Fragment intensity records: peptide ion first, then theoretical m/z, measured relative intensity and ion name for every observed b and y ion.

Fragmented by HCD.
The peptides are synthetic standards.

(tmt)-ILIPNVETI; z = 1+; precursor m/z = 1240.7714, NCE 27
1) 343.254 <7%> <b1>
2) 456.338 <27%> <b2>
3) 569.422 <100%> <b3>
4) 672.356 <20%> <y6>
5) 780.518 <4%> <b5>
6) 785.440 <3%> <y7>
7) 879.586 <11%> <b6>
8) 898.524 <2%> <y8>
9) 1008.629 <9%> <b7>
10) 1109.677 <6%> <b8>

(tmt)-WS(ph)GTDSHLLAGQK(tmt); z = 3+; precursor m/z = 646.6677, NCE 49
1) 376.276 <100%> <y1>
2) 416.250 <35%> <b1>
3) 504.334 <11%> <y2>
4) 561.356 <42%> <y3>
5) 583.248 <2%> <b2>
6) 632.393 <36%> <y4>
7) 678.378 <3%> <y11^2>
8) 745.477 <17%> <y5>
9) 856.344 <6%> <b5>
10) 858.561 <4%> <y6>
11) 943.376 <4%> <b6>

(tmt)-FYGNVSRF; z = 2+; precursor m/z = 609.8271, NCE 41
1) 166.086 <7%> <y1>
2) 322.187 <7%> <y2>
3) 377.239 <47%> <b1>
4) 409.219 <8%> <y3>
5) 527.288 <10%> <b7^2>
6) 540.302 <29%> <b2>
7) 597.323 <46%> <b3>
8) 622.331 <3%> <y5>
9) 679.352 <13%> <y6>
10) 711.366 <100%> <b4>
11) 810.435 <14%> <b5>
12) 842.416 <23%> <y7>
13) 897.467 <14%> <b6>

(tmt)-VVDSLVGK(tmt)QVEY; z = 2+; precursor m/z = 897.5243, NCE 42
1) 329.239 <70%> <b1>
2) 428.307 <25%> <b2>
3) 543.334 <100%> <b3>
4) 628.903 <13%> <b8^2>
5) 630.366 <61%> <b4>
6) 692.932 <13%> <b9^2>
7) 742.466 <5%> <b10^2>
8) 743.450 <46%> <b5>
9) 806.987 <3%> <b11^2>
10) 842.518 <31%> <b6>
11) 895.509 <7%> <y5>
12) 899.540 <10%> <b7>
13) 952.530 <18%> <y6>
14) 1051.599 <8%> <y7>
15) 1164.683 <2%> <y8>
16) 1251.715 <5%> <y9>
17) 1366.742 <3%> <y10>
18) 1465.810 <4%> <y11>

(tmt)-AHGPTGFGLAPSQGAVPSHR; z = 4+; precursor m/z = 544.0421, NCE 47
1) 175.119 <40%> <y1>
2) 219.637 <9%> <b2^2>
3) 248.147 <16%> <b3^2>
4) 248.635 <9%> <y4^2>
5) 296.674 <6%> <b4^2>
6) 301.207 <19%> <b1>
7) 312.178 <8%> <y2>
8) 347.198 <14%> <b5^2>
9) 375.708 <42%> <b6^2>
10) 399.210 <13%> <y3>
11) 438.266 <34%> <b2>
12) 449.243 <22%> <b7^2>
13) 469.744 <2%> <y9^2>
14) 477.753 <100%> <b8^2>
15) 495.288 <48%> <b3>
16) 496.263 <62%> <y4>
17) 534.295 <15%> <b9^2>
18) 569.814 <7%> <b10^2>
19) 595.331 <8%> <y5>
20) 666.368 <5%> <y6>
21) 693.388 <3%> <b5>
22) 723.390 <15%> <y7>
23) 750.410 <6%> <b6>
24) 851.448 <3%> <y8>
25) 897.478 <3%> <b7>
26) 938.480 <4%> <y9>
27) 954.500 <9%> <b8>
28) 1035.533 <1%> <y10>
29) 1067.583 <4%> <b9>
30) 1138.621 <2%> <b10>

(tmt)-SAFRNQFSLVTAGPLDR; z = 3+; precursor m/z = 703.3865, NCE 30
1) 175.119 <92%> <y1>
2) 250.645 <1%> <y4^2>
3) 290.146 <3%> <y2>
4) 317.202 <5%> <b1>
5) 346.208 <13%> <b4^2>
6) 388.239 <4%> <b2>
7) 403.230 <15%> <y3>
8) 467.259 <9%> <b6^2>
9) 500.283 <9%> <y4>
10) 535.308 <7%> <b3>
11) 540.793 <11%> <b7^2>
12) 557.304 <26%> <y5>
13) 584.309 <22%> <b8^2>
14) 628.341 <24%> <y6>
15) 640.851 <38%> <b9^2>
16) 690.385 <57%> <b10^2>
17) 729.389 <58%> <y7>
18) 740.909 <41%> <b11^2>
19) 776.428 <31%> <b12^2>
20) 804.938 <60%> <b13^2>
21) 805.452 <45%> <b5>
22) 828.457 <29%> <y8>
23) 853.465 <2%> <b14^2>
24) 860.960 <3%> <y15^2>
25) 896.479 <12%> <y16^2>
26) 910.007 <12%> <b15^2>
27) 941.541 <15%> <y9>
28) 967.520 <100%> <b16^2>
29) 1028.573 <23%> <y10>
30) 1167.611 <2%> <b8>
31) 1175.642 <10%> <y11>
32) 1280.695 <5%> <b9>
33) 1303.700 <4%> <y12>
34) 1417.743 <6%> <y13>
35) 1608.870 <3%> <b13>

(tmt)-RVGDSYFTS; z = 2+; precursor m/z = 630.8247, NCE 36
1) 106.050 <7%> <y1>
2) 207.098 <42%> <y2>
3) 329.198 <100%> <b4^2>
4) 354.166 <4%> <y3>
5) 372.714 <29%> <b5^2>
6) 386.271 <6%> <b1>
7) 454.245 <48%> <b6^2>
8) 485.340 <2%> <b2>
9) 527.780 <71%> <b7^2>
10) 578.303 <27%> <b8^2>
11) 657.388 <22%> <b4>
12) 744.420 <13%> <b5>
13) 907.484 <32%> <b6>
14) 1054.552 <13%> <b7>

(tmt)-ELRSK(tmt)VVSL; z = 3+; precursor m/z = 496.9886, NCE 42
1) 132.102 <44%> <y1>
2) 219.134 <81%> <y2>
3) 314.703 <31%> <b3^2>
4) 358.219 <8%> <b4^2>
5) 359.213 <100%> <b1>
6) 472.297 <36%> <b2>
7) 509.335 <81%> <y7^2>
8) 536.848 <22%> <b5^2>
9) 565.877 <75%> <y8^2>
10) 586.382 <31%> <b6^2>
11) 715.430 <31%> <b4>
12) 861.561 <14%> <y6>

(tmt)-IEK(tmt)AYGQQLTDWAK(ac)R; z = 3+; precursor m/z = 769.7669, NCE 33
1) 175.119 <41%> <y1>
2) 343.254 <18%> <b1>
3) 345.224 <5%> <y2>
4) 415.281 <15%> <b3^2>
5) 416.262 <7%> <y3>
6) 450.800 <25%> <b4^2>
7) 472.297 <14%> <b2>
8) 532.331 <34%> <b5^2>
9) 560.842 <18%> <b6^2>
10) 602.341 <100%> <y4>
11) 624.871 <36%> <b7^2>
12) 688.901 <53%> <b8^2>
13) 717.368 <11%> <y5>
14) 745.443 <29%> <b9^2>
15) 795.966 <11%> <b10^2>
16) 818.416 <21%> <y6>
17) 829.555 <2%> <b3>
18) 853.480 <74%> <b11^2>
19) 900.592 <3%> <b4>
20) 918.502 <6%> <y13^2>
21) 931.500 <11%> <y7>
22) 946.520 <7%> <b12^2>
23) 982.038 <9%> <b13^2>
24) 983.023 <13%> <y14^2>
25) 1059.558 <7%> <y8>
26) 1063.655 <2%> <b5>
27) 1067.091 <11%> <b14^2>
28) 1120.677 <3%> <b6>
29) 1187.617 <2%> <y9>
30) 1244.638 <9%> <y10>
31) 1248.735 <2%> <b7>
32) 1376.794 <1%> <b8>
33) 1407.702 <3%> <y11>
34) 1478.739 <2%> <y12>

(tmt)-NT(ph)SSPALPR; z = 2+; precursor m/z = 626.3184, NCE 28
1) 175.119 <18%> <y1>
2) 272.172 <31%> <y2>
3) 344.213 <11%> <b1>
4) 385.256 <3%> <y3>
5) 525.227 <44%> <b2>
6) 553.346 <40%> <y5>
7) 612.259 <2%> <b3>
8) 640.378 <15%> <y6>
9) 699.291 <13%> <b4>
10) 727.410 <100%> <y7>
11) 867.381 <6%> <b6>
12) 980.465 <20%> <b7>

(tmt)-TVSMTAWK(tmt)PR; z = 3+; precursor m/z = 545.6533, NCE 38
1) 175.119 <52%> <y1>
2) 272.172 <62%> <y2>
3) 315.218 <10%> <y3^2>
4) 331.218 <33%> <b1>
5) 408.258 <19%> <y4^2>
6) 430.286 <29%> <b2>
7) 443.777 <14%> <y5^2>
8) 494.301 <5%> <y6^2>
9) 517.318 <62%> <b3>
10) 559.821 <10%> <y7^2>
11) 603.337 <43%> <y8^2>
12) 629.430 <19%> <y3>
13) 648.359 <38%> <b4>
14) 652.871 <52%> <y9^2>
15) 682.394 <100%> <b8^2>
16) 749.406 <38%> <b5>
17) 815.509 <24%> <y4>
18) 820.444 <38%> <b6>
19) 886.546 <19%> <y5>
20) 987.594 <29%> <y6>
21) 1006.523 <5%> <b7>
22) 1118.634 <5%> <y7>
23) 1205.666 <19%> <y8>

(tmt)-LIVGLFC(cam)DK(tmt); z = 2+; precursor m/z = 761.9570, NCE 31
1) 343.254 <77%> <b1>
2) 376.276 <100%> <y1>
3) 456.338 <86%> <b2>
4) 491.303 <10%> <y2>
5) 555.407 <65%> <b3>
6) 590.833 <1%> <y8^2>
7) 612.428 <23%> <b4>
8) 651.333 <24%> <y3>
9) 725.512 <31%> <b5>
10) 798.402 <34%> <y4>
11) 872.581 <15%> <b6>
12) 911.486 <13%> <y5>
13) 968.507 <80%> <y6>
14) 1032.611 <6%> <b7>
15) 1067.576 <66%> <y7>
16) 1147.638 <47%> <b8>
17) 1180.660 <49%> <y8>

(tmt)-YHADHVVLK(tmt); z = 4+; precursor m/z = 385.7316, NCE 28
1) 245.184 <1%> <y2^2>
2) 265.650 <3%> <b2^2>
3) 285.143 <5%> <b5^3>
4) 318.166 <1%> <b6^3>
5) 358.682 <5%> <b4^2>
6) 376.276 <32%> <y1>
7) 393.234 <4%> <b1>
8) 427.211 <100%> <b5^2>
9) 476.746 <23%> <b6^2>
10) 489.360 <54%> <y2>
11) 526.280 <3%> <b7^2>
12) 530.292 <3%> <b2>
13) 588.428 <9%> <y3>
14) 601.330 <3%> <b3>
15) 687.497 <1%> <y4>
16) 716.357 <6%> <b4>